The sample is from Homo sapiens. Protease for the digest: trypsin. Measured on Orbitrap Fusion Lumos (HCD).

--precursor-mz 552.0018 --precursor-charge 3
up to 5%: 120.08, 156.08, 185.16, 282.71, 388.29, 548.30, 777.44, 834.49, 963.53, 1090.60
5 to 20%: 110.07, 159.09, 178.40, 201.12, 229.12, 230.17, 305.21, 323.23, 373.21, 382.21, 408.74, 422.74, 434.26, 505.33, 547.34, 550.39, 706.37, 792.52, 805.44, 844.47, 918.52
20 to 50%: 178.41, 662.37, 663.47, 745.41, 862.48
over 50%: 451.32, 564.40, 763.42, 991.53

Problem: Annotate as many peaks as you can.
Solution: y1 +K[TMTpro] = 451.32; y2 +L = 564.40; y2^2 = 282.71; y3 +V = 663.47; y4 +E = 792.52; b1 +[TMTpro]-E = 434.26; b2 +L = 547.34; b3 +D = 662.37; b4 +T = 763.42; b5 +V = 862.48; b6 +E = 991.53; b7 +V = 1090.60; b4-18 = 745.41; b5-18 = 844.47; a5 = 834.49; a6 = 963.53; internal-TV = 201.12; internal-LD = 229.12; tag ion = 305.21

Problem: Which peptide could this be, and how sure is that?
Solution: [TMTpro]-ELDTVEVLK[TMTpro] (high)

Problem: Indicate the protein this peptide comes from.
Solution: Nischarin (NISCH, Q9Y2I1), residues 446 to 454.

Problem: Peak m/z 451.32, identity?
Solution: m/z: 451.32 | Ion: y1 | Description: the last residue (K), charge 1+